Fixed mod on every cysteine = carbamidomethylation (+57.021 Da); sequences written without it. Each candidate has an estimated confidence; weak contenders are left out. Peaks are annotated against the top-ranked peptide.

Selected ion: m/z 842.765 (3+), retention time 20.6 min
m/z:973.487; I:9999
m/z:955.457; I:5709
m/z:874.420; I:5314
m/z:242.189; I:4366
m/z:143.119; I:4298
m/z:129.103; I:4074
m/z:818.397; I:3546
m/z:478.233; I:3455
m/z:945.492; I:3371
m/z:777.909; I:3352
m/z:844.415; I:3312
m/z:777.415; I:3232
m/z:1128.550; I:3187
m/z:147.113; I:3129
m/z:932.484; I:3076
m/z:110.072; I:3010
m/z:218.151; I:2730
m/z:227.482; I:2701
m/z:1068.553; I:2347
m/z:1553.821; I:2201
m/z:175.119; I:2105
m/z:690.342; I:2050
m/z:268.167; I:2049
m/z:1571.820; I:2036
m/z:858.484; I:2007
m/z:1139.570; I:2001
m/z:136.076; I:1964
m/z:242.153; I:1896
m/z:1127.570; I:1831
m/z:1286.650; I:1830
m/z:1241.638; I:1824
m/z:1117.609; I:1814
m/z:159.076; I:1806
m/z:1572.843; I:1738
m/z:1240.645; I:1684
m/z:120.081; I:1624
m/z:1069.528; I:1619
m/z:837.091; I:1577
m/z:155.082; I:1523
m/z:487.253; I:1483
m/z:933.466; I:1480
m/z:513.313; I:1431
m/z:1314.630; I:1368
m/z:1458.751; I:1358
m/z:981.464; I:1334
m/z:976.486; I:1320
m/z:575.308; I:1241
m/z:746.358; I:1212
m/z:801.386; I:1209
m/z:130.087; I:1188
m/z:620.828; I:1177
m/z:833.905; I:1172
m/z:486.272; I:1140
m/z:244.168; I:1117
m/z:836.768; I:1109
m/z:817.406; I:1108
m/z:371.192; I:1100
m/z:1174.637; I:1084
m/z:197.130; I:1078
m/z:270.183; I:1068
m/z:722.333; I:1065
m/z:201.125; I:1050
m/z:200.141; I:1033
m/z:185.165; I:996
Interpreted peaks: 147.113 y1 +K, 218.151 y2 +A, 575.308 y6, 690.342 y7 +D, 818.397 y8 +Q, 955.457 y9 +H, 478.233 y9(2+), 1068.553 y10 +I, 1139.570 y11 +A, 1286.650 y12 +F, 1553.821 y15 +PGL, 777.415 y15(2+), 746.358 b6, 817.406 b7 +A, 874.420 b8 +G, 973.487 b9 +V, 487.253 b9(2+), 1127.570 b11 +PG, 1240.645 b12 +L, 620.828 b12(2+), 1458.751 b14 +FA, 1571.820 b15 +I, 976.486 b18(2+) +HQD, 129.103 y1-H2O, 130.087 y1-NH3, 200.141 y2-H2O, 201.125 y2-NH3, 486.272 y5-H2O, 801.386 y8-NH3, 777.909 b15-NH3(2+), 945.492 a9, 836.768 p-H2O(3+), 837.091 p-NH3(3+), 155.082 PG internal, 159.076 TG internal, 197.130 VP internal, 268.167 PGL internal, 110.072 imm(H), 120.081 imm(F), 1241.638 b12 isotope
Proposed sequence: RQFQEGAGVPGLFAIHQDATGQAK
Conf.: 0.99
Competing matches: none found
Molecular formula: C111H172N34O34; Calculated monoisotopic mass: 2525.2775 Da; Intensity explained: 67%; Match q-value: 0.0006; Precursor neutral mass: 2525.273 Da; Order taken from the database: R1-G6, P10-G11, A19-Q22

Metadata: Digest: trypsin. Setup: Q Exactive HF, HCD.